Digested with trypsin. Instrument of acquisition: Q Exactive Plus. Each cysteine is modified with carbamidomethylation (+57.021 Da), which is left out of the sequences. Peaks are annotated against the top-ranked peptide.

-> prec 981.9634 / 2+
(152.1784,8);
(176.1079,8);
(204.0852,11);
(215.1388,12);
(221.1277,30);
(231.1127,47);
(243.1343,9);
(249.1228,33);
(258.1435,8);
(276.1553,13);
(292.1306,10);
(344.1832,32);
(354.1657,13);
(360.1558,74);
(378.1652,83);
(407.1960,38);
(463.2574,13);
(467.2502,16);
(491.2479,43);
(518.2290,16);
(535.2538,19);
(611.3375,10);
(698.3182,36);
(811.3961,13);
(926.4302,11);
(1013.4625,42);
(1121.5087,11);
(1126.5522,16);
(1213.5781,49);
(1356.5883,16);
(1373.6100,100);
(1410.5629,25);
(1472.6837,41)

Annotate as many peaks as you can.
- y2, 276.1553
- y3, 407.1960
- y4, 535.2538
- y5, 698.3182
- y6, 811.3961
- y7, 926.4302
- y8, 1013.4625
- y9, 1126.5522
- y10, 1213.5781
- y11, 1373.6100
- y12, 1472.6837
- b2, 249.1228
- b3, 378.1652
- b4, 491.2479
- y2-H2O, 258.1435
- y4-NH3, 518.2290
- y11-NH3, 1356.5883
- b2-H2O, 231.1127
- b3-H2O, 360.1558
- a2, 221.1277
- a4, 463.2574
- int. EL-CO, 215.1388
- int. EL, 243.1343
- int. YQ, 292.1306
- int. TEL, 344.1832

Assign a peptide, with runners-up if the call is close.
1. FTELVCSLSDIYQMEK [confident]

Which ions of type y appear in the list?
y2, y3, y4, y5, y6, y7, y8, y9, y10, y11 and y12.

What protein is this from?
Protein-tyrosine kinase 2-beta (Ptk2b, Q9QVP9), residues 672 to 687.

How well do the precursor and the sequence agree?
The theoretical value, m/z 981.9630, yields a relative error of +0.4 ppm.